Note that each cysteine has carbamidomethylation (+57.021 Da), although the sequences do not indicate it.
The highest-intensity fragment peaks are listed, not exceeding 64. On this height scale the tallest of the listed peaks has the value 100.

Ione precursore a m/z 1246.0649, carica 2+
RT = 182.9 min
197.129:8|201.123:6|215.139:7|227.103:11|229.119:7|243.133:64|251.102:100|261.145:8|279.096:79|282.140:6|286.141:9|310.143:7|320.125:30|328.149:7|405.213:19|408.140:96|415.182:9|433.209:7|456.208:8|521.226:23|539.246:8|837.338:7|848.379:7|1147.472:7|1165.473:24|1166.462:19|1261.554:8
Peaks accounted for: y2 +EL (261.145), b2 +DY (279.096), b3 +E (408.140), b4 +L (521.226), b7 +PET (848.379), y2-H2O (243.133), a2 (251.102), int. DL-CO (201.123), int. PE (227.103), int. DL (229.119), int. GDI (286.141), int. PET-H2O (310.143), int. FGD (320.125), int. PET (328.149), int. GDIE (415.182), int. DLFG (433.209), int. PETQ (456.208)
Matches:
1. DYELPETQTGFSMADLFGDIEL (prob. 60%)

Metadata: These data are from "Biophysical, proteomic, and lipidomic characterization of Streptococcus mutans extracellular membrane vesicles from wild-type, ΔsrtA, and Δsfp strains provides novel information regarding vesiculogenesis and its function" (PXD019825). Origin (species): Streptococcus mutans serotype C. Sample conditions: material: cytoplasmic membrane; medium: Terleckyj defined medium; genotype: srtA deletion. The digestion used trypsin. Acquired on Q Exactive HF.